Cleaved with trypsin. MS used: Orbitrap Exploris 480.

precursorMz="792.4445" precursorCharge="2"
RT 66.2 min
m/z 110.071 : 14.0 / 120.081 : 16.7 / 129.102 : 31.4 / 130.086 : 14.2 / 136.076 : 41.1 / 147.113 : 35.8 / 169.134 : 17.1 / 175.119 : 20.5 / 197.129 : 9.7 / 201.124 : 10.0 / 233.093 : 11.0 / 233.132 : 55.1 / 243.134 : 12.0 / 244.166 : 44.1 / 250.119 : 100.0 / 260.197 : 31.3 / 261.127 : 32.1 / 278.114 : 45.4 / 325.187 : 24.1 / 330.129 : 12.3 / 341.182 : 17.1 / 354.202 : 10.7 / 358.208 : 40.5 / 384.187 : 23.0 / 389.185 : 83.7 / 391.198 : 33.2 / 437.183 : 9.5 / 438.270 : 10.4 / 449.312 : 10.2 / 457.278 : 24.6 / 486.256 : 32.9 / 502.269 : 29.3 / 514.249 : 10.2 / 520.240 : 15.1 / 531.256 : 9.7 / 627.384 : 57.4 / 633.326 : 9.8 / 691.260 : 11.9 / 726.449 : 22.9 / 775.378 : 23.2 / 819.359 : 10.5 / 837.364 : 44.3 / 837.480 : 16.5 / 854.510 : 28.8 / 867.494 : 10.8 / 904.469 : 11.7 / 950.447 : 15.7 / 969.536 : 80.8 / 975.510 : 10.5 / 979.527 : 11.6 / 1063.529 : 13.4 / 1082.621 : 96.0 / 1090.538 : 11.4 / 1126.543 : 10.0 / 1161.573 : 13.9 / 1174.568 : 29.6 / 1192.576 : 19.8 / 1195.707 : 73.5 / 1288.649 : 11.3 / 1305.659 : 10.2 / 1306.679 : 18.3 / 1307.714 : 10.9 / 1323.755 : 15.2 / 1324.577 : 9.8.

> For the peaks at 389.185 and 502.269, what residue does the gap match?
The residue matching the gap of 113.084 is leucine or isoleucine (L/I), residue mass 113.084.

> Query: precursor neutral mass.
1582.874 Da [(m/z − 1.00728) × 2].

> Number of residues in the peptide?
The peptide is 14 residues long.

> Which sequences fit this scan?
{"M(ox)LQLLDQVGIVNPK": "99%"}

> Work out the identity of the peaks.
1082.621  y10
389.185  b3
969.536  y9
1195.707  y11
627.384  y6
233.132  a2
244.166  y2
358.208  y3
147.113  y1
261.127  b2
129.102  y1-H2O
502.269  b4
854.510  y8
457.278  y4
325.187  b3-CH4SO
726.449  y7
341.182  y3-NH3
837.480  y8-NH3
1323.755  y12
130.086  y1-NH3
438.270  b4-CH4SO
197.129  b2-CH4SO

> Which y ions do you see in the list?
y1, y2, y3, y4, y6, y7, y8, y9, y10, y11 and y12.

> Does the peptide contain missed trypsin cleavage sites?
Count: 0.

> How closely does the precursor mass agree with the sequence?
The m/z calculates to 792.4449, so the error is -0.5 ppm.